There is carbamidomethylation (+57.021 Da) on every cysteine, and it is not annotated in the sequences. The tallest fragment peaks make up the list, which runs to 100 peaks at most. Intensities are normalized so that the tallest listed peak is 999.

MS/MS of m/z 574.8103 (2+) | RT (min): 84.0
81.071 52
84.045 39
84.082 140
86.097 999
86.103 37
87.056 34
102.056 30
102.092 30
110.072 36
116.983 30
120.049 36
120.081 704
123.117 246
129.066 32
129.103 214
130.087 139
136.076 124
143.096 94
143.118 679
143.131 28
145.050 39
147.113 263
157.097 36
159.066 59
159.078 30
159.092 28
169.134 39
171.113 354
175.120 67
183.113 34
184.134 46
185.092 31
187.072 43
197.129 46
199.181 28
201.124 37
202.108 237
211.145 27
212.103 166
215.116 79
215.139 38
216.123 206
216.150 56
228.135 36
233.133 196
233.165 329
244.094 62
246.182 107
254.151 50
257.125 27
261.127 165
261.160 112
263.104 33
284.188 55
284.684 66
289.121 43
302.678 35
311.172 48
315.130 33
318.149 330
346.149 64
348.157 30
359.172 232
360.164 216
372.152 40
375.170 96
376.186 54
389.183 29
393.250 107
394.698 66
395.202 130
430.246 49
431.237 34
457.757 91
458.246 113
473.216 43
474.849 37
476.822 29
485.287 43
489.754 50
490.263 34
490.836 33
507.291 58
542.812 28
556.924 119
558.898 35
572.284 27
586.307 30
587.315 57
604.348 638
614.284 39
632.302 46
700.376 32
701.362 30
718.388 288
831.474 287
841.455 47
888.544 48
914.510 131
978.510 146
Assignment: GIM(ox)LNPNFVK
Assignment confidence: firm
Elemental formula: C52H85N13O14S; Error: +0.1 ppm; Matched intensity: 62%; Bond coverage: 8 of 9; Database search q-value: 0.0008; From protein: Glyceraldehyde-3-phosphate dehydrogenase (GAP, D7FSU9); Observed mass: 1147.606 Da; Residues the ladder does not order: G1-I2
Peak annotations: immonium L/I 86.097; immonium F 120.081; a2 143.118; y5 604.348; b2 171.113; b3 318.149; y6 718.388; y7 831.474; y1 147.113; int PNF 359.172; y1-H2O 129.103; int IM(ox)-CO 233.133; int NP 212.103; int IM(ox) 261.127; y8 978.510; immonium K-NH3 84.082; y1-NH3 130.087; y8-CH4SO 914.510; y2 246.182; y3 393.250; int M(ox)LN 375.170; y8-CH4SO++ 457.757; y4 507.291; y5-NH3 587.315; b3-CH4SO 254.151; y8++ 489.754; int NPNF 473.216; int LN 228.135; y5++ 302.678; immonium N 87.056; y4-NH3 490.263; b4 431.237; y6-NH3 701.362; precursor-CH4SO++ 542.812

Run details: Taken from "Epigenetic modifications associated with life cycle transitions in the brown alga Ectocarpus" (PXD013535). Species of origin: Ectocarpus siliculosus. Conditions of this sample: strain: Ec32; material: histones from isolated nuclei; extract: acid-extracted histones, SDS-PAGE gel band, protease digest. Digestion enzyme: trypsin. Instrument used: Q Exactive HF-X. Fragmentation used: HCD.